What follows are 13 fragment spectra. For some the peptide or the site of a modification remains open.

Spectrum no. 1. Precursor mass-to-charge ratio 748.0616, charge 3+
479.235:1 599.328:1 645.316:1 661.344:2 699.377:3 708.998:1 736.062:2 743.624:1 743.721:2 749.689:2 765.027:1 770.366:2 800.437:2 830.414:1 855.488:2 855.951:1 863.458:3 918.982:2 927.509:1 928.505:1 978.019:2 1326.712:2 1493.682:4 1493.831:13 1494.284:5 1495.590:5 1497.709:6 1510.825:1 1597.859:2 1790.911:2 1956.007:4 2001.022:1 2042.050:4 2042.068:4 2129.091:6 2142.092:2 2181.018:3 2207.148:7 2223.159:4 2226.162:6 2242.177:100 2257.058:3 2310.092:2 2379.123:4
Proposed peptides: {"LSSTQQSLAEK(+86.04)ETHLTNLR": "35%"}
Neutral mass: 2241.163 Da
Explained peaks:
479.235 1 ?
599.328 1 y9(2+)
645.316 1 b6
661.344 2 ?
699.377 3 y11(2+)
708.998 1 ?
736.062 2 ?
743.624 1 ?
743.721 2 ?
749.689 2 ?
765.027 1 ?
770.366 2 ?
800.437 2 ?
830.414 1 ?
855.488 2 ?
855.951 1 ?
863.458 3 y14(2+)
918.982 2 y15-NH3(2+)
927.509 1 ?
928.505 1 ?
978.019 2 y16(2+)
1326.712 2 y10
1493.682 4 ?
1493.831 13 ?
1494.284 5 ?
1495.590 5 ?
1497.709 6 ?
1510.825 1 y12
1597.859 2 y13
1790.911 2 ?
1956.007 4 ?
2001.022 1 ?
2042.050 4 y17
2042.068 4 ?
2129.091 6 y18
2142.092 2 ?
2181.018 3 ?
2207.148 7 ?
2223.159 4 ?
2226.162 6 ?
2242.177 100 p
2257.058 3 ?
2310.092 2 ?
2379.123 4 ?

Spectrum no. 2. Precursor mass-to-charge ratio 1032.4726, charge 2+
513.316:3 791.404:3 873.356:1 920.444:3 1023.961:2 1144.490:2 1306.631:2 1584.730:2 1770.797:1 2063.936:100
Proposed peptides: {"FFDANYDGK(+86.04)EYDPVAAR": "40%"}
Neutral mass: 2062.931 Da
Explained peaks:
513.316 3 y5
791.404 3 y7
873.356 1 b7
920.444 3 y8
1023.961 2 p-NH3(2+)
1144.490 2 b9
1306.631 2 y11
1584.730 2 ?
1770.797 1 ?
2063.936 100 p

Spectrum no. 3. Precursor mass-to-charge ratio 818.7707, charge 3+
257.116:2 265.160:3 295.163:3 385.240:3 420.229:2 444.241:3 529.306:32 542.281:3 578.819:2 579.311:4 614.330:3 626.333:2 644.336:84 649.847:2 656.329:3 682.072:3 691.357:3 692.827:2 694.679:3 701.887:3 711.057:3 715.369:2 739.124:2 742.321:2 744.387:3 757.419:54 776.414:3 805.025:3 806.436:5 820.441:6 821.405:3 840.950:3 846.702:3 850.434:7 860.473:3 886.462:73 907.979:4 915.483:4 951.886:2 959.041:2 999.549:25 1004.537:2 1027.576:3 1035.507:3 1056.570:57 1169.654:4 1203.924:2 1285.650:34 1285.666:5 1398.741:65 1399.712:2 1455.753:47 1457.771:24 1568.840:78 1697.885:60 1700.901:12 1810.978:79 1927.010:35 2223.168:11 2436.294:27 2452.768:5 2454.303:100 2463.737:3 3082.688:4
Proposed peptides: {"RPFTQNLGLEELGIELDPK(+72.02)GR": "90%"}
Calculated monoisotopic mass: 2453.2914 Da
Explained intensity: 80%
Neutral mass: 2453.290 Da
Explained peaks:
257.116 2 ?
265.160 3 y4(2+)
295.163 3 ?
385.240 3 ?
420.229 2 b7-H2O(2+)
444.241 3 ?
529.306 32 y4
542.281 3 ?
578.819 2 b10(2+)
579.311 4 ?
614.330 3 ?
626.333 2 y5-H2O
644.336 84 y5
649.847 2 y11(2+)
656.329 3 ?
682.072 3 ?
691.357 3 b12-NH3(2+)
692.827 2 ?
694.679 3 ?
701.887 3 ?
711.057 3 ?
715.369 2 ?
739.124 2 ?
742.321 2 ?
744.387 3 b6
757.419 54 y6
776.414 3 b14-NH3(2+)
805.025 3 ?
806.436 5 ?
820.441 6 ?
821.405 3 ?
840.950 3 b15-NH3(2+)
846.702 3 ?
850.434 7 ?
860.473 3 ?
886.462 73 y7
907.979 4 ?
915.483 4 ?
951.886 2 ?
959.041 2 ?
999.549 25 y8
1004.537 2 ?
1027.576 3 b9
1035.507 3 ?
1056.570 57 y9
1169.654 4 y10
1203.924 2 ?
1285.650 34 b11
1285.666 5 ?
1398.741 65 b12
1399.712 2 ?
1455.753 47 b13
1457.771 24 ?
1568.840 78 b14
1697.885 60 b15
1700.901 12 ?
1810.978 79 b16
1927.010 35 ?
2223.168 11 b19
2436.294 27 ?
2452.768 5 ?
2454.303 100 p
2463.737 3 ?
3082.688 4 ?

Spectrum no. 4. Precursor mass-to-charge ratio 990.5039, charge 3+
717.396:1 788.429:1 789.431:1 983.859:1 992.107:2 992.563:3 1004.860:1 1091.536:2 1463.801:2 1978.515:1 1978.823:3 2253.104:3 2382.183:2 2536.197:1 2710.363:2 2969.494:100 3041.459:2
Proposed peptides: {"FLNK(+86.04)QAPQTVHLPSGETLDVFDAAER": "35%"}
Neutral mass: 2968.490 Da
Explained peaks:
717.396 1 b5
788.429 1 b6
789.431 1 ?
983.859 1 ?
992.107 2 ?
992.563 3 ?
1004.860 1 ?
1091.536 2 y20(2+)
1463.801 2 b12
1978.515 1 ?
1978.823 3 ?
2253.104 3 y21
2382.183 2 ?
2536.197 1 ?
2710.363 2 ?
2969.494 100 p
3041.459 2 ?

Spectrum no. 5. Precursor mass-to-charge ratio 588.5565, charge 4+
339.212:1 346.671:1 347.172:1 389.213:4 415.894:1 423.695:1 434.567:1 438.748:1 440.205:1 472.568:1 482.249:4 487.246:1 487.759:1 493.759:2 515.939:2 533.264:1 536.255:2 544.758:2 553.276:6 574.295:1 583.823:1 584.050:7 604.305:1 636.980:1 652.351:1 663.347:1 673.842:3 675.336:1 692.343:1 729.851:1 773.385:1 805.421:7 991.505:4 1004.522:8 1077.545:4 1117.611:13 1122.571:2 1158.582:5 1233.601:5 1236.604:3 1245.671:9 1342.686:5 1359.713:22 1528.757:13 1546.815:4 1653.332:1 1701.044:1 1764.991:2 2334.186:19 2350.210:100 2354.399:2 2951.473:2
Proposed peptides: {"GPAHDK(+86.04)LWNQLEAEIHLHR picked at isotope +1": "40%"}
Neutral mass: 2350.197 Da (M+1 peak)
Explained peaks:
339.212 1 ?
346.671 1 b6(2+)
347.172 1 b6(2+) iso1
389.213 4 ?
415.894 1 y10(3+)
423.695 1 ?
434.567 1 ?
438.748 1 ?
440.205 1 ?
472.568 1 ?
482.249 4 ?
487.246 1 b8-H2O(2+)
487.759 1 ?
493.759 2 y8-H2O(2+)
515.939 2 y12(3+)
533.264 1 ?
536.255 2 ?
544.758 2 b9-NH3(2+)
553.276 6 b9(2+)
574.295 1 ?
583.823 1 ?
584.050 7 p-NH3(4+)
604.305 1 ?
636.980 1 ?
652.351 1 ?
663.347 1 y15(3+)
673.842 3 b11(2+)
675.336 1 ?
692.343 1 b6
729.851 1 b12-NH3(2+)
773.385 1 y12(2+)
805.421 7 b7
991.505 4 b8
1004.522 8 y8
1077.545 4 ?
1117.611 13 y9
1122.571 2 ?
1158.582 5 ?
1233.601 5 b10
1236.604 3 ?
1245.671 9 y10
1342.686 5 y11-NH3
1359.713 22 y11
1528.757 13 b13-H2O
1546.815 4 ?
1653.332 1 ?
1701.044 1 ?
1764.991 2 ?
2334.186 19 ?
2350.210 100 p
2354.399 2 ?
2951.473 2 ?

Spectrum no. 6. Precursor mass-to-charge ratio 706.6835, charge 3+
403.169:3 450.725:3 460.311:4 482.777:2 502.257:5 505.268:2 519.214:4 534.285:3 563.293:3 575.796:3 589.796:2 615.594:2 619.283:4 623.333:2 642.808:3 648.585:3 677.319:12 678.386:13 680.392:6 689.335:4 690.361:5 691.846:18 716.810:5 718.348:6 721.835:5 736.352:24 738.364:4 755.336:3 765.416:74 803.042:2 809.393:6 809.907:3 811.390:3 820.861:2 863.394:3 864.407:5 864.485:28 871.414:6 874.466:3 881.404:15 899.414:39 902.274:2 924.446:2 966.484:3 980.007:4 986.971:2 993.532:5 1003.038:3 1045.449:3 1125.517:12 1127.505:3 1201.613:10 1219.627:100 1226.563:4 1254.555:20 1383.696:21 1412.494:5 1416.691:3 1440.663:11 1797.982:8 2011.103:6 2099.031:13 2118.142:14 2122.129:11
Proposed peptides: {"GETK(+86.04)SFYPEEVSSMVLTK": "30%"}
Neutral mass: 2117.029 Da
Explained peaks:
403.169 3 ?
450.725 3 ?
460.311 4 y4
482.777 2 ?
502.257 5 b4
505.268 2 ?
519.214 4 ?
534.285 3 ?
563.293 3 ?
575.796 3 ?
589.796 2 ?
615.594 2 ?
619.283 4 ?
623.333 2 ?
642.808 3 ?
648.585 3 ?
677.319 12 b11(2+)
678.386 13 y6
680.392 6 ?
689.335 4 ?
690.361 5 ?
691.846 18 y12(2+)
716.810 5 ?
718.348 6 b6-H2O
721.835 5 ?
736.352 24 b6
738.364 4 ?
755.336 3 b13-H2O(2+)
765.416 74 y7
803.042 2 ?
809.393 6 ?
809.907 3 ?
811.390 3 ?
820.861 2 b14-H2O(2+)
863.394 3 ?
864.407 5 ?
864.485 28 y8
871.414 6 ?
874.466 3 ?
881.404 15 b7-H2O
899.414 39 b7
902.274 2 ?
924.446 2 ?
966.484 3 y16(2+)
980.007 4 ?
986.971 2 ?
993.532 5 y9
1003.038 3 ?
1045.449 3 ?
1125.517 12 b9
1127.505 3 ?
1201.613 10 y11-H2O
1219.627 100 y11
1226.563 4 a10
1254.555 20 b10
1383.696 21 ?
1412.494 5 ?
1416.691 3 ?
1440.663 11 b12
1797.982 8 ?
2011.103 6 ?
2099.031 13 ?
2118.142 14 ?
2122.129 11 ?

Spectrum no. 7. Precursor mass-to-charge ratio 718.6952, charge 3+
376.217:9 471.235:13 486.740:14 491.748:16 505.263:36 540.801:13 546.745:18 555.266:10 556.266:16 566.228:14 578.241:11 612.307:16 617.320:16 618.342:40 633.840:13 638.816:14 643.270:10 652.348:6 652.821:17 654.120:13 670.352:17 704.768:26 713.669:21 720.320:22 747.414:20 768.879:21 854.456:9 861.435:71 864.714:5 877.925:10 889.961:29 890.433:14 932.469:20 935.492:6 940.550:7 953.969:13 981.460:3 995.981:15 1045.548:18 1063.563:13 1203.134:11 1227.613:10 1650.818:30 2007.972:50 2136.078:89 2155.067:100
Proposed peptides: {"QK(+72.02)HSQAVEELADQLEQTK": "25%"}
Neutral mass: 2153.064 Da
Explained peaks:
376.217 9 y3
471.235 13 ?
486.740 14 ?
491.748 16 ?
505.263 36 y4
540.801 13 ?
546.745 18 b9-NH3(2+)
555.266 10 b9(2+)
556.266 16 ?
566.228 14 ?
578.241 11 ?
612.307 16 ?
617.320 16 ?
618.342 40 y5
633.840 13 ?
638.816 14 b11-NH3(2+)
643.270 10 ?
652.348 6 ?
652.821 17 ?
654.120 13 ?
670.352 17 ?
704.768 26 ?
713.669 21 ?
720.320 22 ?
747.414 20 ?
768.879 21 b13(2+)
854.456 9 ?
861.435 71 y7
864.714 5 ?
877.925 10 ?
889.961 29 ?
890.433 14 ?
932.469 20 y8
935.492 6 ?
940.550 7 ?
953.969 13 b16(2+)
981.460 3 ?
995.981 15 b17-NH3(2+)
1045.548 18 y9
1063.563 13 ?
1203.134 11 ?
1227.613 10 ?
1650.818 30 ?
2007.972 50 b17
2136.078 89 ?
2155.067 100 ?

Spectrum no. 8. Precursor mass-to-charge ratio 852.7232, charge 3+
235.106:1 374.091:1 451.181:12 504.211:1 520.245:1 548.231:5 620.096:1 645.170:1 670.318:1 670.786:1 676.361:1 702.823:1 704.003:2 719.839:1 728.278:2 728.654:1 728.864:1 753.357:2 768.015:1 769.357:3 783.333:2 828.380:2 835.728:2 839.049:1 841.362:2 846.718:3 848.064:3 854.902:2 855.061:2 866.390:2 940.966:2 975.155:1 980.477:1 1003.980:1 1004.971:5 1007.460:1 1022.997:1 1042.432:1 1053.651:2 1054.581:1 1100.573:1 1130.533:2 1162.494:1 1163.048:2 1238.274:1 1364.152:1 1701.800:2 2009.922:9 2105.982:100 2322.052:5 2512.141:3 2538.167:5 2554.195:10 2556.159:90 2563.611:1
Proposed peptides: {"SFDTPPPPM(+15.99)DEK(+86.04)HNYYTSISK": "20%", "SFDTPPPPM(+15.99)DEKHNYYTSISK(+86.04)": "15%"}
Neutral mass: 2555.148 Da
Explained peaks for the first candidate:
235.106 1 b2
374.091 1 ?
451.181 12 b4
504.211 1 ?
520.245 1 ?
548.231 5 b5
620.096 1 ?
645.170 1 ?
670.318 1 ?
670.786 1 ?
676.361 1 ?
702.823 1 ?
704.003 2 ?
719.839 1 y11-NH3(2+)
728.278 2 ?
728.654 1 ?
728.864 1 ?
753.357 2 ?
768.015 1 ?
769.357 3 ?
783.333 2 ?
828.380 2 ?
835.728 2 ?
839.049 1 ?
841.362 2 ?
846.718 3 p-H2O(3+)
848.064 3 ?
854.902 2 ?
855.061 2 ?
866.390 2 ?
940.966 2 ?
975.155 1 ?
980.477 1 ?
1003.980 1 ?
1004.971 5 y16(2+)
1007.460 1 ?
1022.997 1 ?
1042.432 1 ?
1053.651 2 ?
1054.581 1 ?
1100.573 1 ?
1130.533 2 ?
1162.494 1 ?
1163.048 2 ?
1238.274 1 ?
1364.152 1 ?
1701.800 2 ?
2009.922 9 ?
2105.982 100 y17
2322.052 5 y19
2512.141 3 ?
2538.167 5 ?
2554.195 10 ?
2556.159 90 p
2563.611 1 ?

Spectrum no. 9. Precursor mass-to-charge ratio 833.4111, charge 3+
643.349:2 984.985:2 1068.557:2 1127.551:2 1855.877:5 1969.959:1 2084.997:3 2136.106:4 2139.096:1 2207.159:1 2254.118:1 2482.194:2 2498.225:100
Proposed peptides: {"IMGLDLPDGGHLTHGYMSDVK(+86.04)R": "25%"}
Neutral mass: 2497.211 Da
Explained peaks:
643.349 2 b6
984.985 2 y17(2+)
1068.557 2 ?
1127.551 2 y20(2+)
1855.877 5 y16
1969.959 1 ?
2084.997 3 ?
2136.106 4 ?
2139.096 1 ?
2207.159 1 ?
2254.118 1 ?
2482.194 2 ?
2498.225 100 p

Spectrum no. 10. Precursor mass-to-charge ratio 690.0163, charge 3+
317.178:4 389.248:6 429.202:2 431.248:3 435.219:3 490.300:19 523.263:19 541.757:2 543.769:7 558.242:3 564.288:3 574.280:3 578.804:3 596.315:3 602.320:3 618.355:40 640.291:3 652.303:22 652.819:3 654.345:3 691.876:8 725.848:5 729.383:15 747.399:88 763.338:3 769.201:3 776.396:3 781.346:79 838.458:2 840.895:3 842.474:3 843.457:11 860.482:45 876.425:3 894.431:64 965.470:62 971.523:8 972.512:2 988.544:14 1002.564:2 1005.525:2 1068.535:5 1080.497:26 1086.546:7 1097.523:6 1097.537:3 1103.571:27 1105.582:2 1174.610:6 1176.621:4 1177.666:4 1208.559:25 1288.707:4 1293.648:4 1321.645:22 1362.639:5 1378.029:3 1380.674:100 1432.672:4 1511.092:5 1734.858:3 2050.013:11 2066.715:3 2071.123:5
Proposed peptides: {"HSQAVEELADQLEQTK(+86.04)R": "90%"}
Calculated monoisotopic mass: 2067.0233 Da
Explained intensity: 74%
Neutral mass: 2067.027 Da
Explained peaks:
317.178 4 ?
389.248 6 y2
429.202 2 ?
431.248 3 ?
435.219 3 ?
490.300 19 y3
523.263 19 b5
541.757 2 ?
543.769 7 y8-NH3(2+)
558.242 3 ?
564.288 3 ?
574.280 3 ?
578.804 3 y9-H2O(2+)
596.315 3 ?
602.320 3 ?
618.355 40 y4
640.291 3 ?
652.303 22 b6
652.819 3 b12-NH3(2+)
654.345 3 ?
691.876 8 ?
725.848 5 b13(2+)
729.383 15 y5-H2O
747.399 88 y5
763.338 3 b7-H2O
769.201 3 ?
776.396 3 ?
781.346 79 b7
838.458 2 ?
840.895 3 ?
842.474 3 y6-H2O
843.457 11 y6-NH3
860.482 45 y6
876.425 3 b8-H2O
894.431 64 b8
965.470 62 b9
971.523 8 y7-NH3
972.512 2 ?
988.544 14 y7
1002.564 2 ?
1005.525 2 ?
1068.535 5 ?
1080.497 26 b10
1086.546 7 y8-NH3
1097.523 6 ?
1097.537 3 ?
1103.571 27 y8
1105.582 2 ?
1174.610 6 y9
1176.621 4 ?
1177.666 4 ?
1208.559 25 b11
1288.707 4 ?
1293.648 4 a12
1321.645 22 b12
1362.639 5 ?
1378.029 3 ?
1380.674 100 ?
1432.672 4 b13-H2O
1511.092 5 ?
1734.858 3 ?
2050.013 11 ?
2066.715 3 ?
2071.123 5 ?

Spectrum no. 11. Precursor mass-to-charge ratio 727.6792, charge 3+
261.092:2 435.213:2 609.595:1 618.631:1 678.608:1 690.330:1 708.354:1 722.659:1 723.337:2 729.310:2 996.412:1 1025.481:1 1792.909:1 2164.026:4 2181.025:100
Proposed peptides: {"MEEFKDQLPADEC(+57.02)NK(+86.04)LK": "15%", "MEEFK(+86.04)DQLPADEC(+57.02)NKLK": "15%", "MEEFKDQLPADEC(+57.02)NKLK(+86.04)": "5%"}
Neutral mass: 2180.016 Da
Explained peaks for the first candidate:
261.092 2 b2
435.213 2 ?
609.595 1 ?
618.631 1 ?
678.608 1 ?
690.330 1 ?
708.354 1 ?
722.659 1 ?
723.337 2 ?
729.310 2 ?
996.412 1 ?
1025.481 1 y16(2+)
1792.909 1 ?
2164.026 4 ?
2181.025 100 p

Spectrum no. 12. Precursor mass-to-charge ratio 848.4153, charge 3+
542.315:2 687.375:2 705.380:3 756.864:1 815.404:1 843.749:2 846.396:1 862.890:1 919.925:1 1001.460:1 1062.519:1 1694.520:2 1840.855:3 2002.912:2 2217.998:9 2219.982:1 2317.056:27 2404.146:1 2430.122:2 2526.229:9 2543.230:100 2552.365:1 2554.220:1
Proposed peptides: {"IIVDTYGGWGAHGGGAFSGK(+86.04)DYTK": "35%"}
Neutral mass: 2542.224 Da
Explained peaks:
542.315 2 b5
687.375 2 b6-H2O
705.380 3 b6
756.864 1 b16(2+)
815.404 1 ?
843.749 2 ?
846.396 1 ?
862.890 1 y16(2+)
919.925 1 y18(2+)
1001.460 1 y19(2+)
1062.519 1 b10
1694.520 2 ?
1840.855 3 ?
2002.912 2 ?
2217.998 9 y21
2219.982 1 ?
2317.056 27 y22
2404.146 1 ?
2430.122 2 y23
2526.229 9 ?
2543.230 100 p
2552.365 1 ?
2554.220 1 ?

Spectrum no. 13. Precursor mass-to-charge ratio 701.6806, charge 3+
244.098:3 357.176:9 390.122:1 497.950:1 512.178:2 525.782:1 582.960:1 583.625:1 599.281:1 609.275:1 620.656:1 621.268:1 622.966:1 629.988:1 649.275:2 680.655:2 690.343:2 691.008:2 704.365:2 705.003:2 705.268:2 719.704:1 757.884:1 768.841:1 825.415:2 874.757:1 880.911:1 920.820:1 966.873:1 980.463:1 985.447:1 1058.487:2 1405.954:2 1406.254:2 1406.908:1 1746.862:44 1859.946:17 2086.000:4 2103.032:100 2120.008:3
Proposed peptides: unknown
Neutral mass: 2102.020 Da

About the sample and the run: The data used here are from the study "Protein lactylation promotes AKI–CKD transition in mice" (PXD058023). Sample species: Mus musculus. The proteins had been digested by trypsin. Source instrument: timsTOF Pro. Processing: isotope clusters collapsed and converted to charge 1; other peaks left as measured.